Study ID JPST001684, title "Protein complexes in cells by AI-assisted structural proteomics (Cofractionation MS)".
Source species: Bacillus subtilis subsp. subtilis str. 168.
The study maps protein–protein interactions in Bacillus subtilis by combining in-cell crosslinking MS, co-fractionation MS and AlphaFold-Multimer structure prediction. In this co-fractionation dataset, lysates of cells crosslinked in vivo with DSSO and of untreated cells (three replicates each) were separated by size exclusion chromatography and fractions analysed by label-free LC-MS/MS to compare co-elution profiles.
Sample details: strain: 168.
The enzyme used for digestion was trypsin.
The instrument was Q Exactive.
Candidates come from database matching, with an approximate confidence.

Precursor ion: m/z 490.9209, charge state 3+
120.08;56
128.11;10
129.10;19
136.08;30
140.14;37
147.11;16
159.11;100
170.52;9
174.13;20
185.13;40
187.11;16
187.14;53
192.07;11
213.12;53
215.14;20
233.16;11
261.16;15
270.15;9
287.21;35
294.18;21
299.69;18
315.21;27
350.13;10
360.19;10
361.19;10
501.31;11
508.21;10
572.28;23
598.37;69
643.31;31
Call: SVTLAENLADYFK 90%
Modified residues: none | Monoisotopic mass: 1469.7402 Da | Explained intensity: 42% | Cleavages seen: 5 of 12 | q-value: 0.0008 | Protein: Nucleotide-binding protein YvcJ (yvcJ, O06973) | Location: 265-277
Fragment ions:
147.11	y1
294.18	y2
572.28	y4
643.31	y5
187.11	b2
129.10	y1-H2O
270.15	b3-H2O
159.11	a2
350.13	int. ADY
120.08	immonium F
136.08	immonium Y